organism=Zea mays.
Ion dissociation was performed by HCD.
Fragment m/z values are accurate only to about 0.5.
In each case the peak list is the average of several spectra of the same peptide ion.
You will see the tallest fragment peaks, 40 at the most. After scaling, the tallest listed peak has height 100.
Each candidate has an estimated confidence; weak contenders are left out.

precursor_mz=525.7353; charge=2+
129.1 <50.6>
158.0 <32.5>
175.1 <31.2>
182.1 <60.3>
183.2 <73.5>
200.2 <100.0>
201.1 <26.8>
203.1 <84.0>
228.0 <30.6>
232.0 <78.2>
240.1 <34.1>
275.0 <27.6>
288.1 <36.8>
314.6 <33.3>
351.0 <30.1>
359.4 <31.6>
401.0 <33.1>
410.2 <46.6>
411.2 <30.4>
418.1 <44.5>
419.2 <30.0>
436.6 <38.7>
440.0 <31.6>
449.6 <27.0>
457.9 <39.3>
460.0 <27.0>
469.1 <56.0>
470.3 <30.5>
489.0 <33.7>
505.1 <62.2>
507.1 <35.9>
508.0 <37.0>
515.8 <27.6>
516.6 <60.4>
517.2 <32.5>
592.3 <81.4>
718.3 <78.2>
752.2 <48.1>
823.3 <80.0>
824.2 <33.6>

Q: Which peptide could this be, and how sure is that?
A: QVAC[Carbamidomethyl]SSADGR [confident, 99%]

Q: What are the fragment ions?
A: y1 = 175.1, b2 = 228.0, y2 = 232.0, y4 = 418.1, y5 = 505.1, prec-H2O(2+) = 516.6, y6 = 592.3, y7 = 752.2, y8 = 823.3, y8 iso1 = 824.2

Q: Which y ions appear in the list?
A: y1, y2, y4, y5, y6, y7 and y8.

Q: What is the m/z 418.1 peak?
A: m/z 418.1 represents y4, namely the last 4 residues (ADGR), charge 1+.

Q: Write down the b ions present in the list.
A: b2.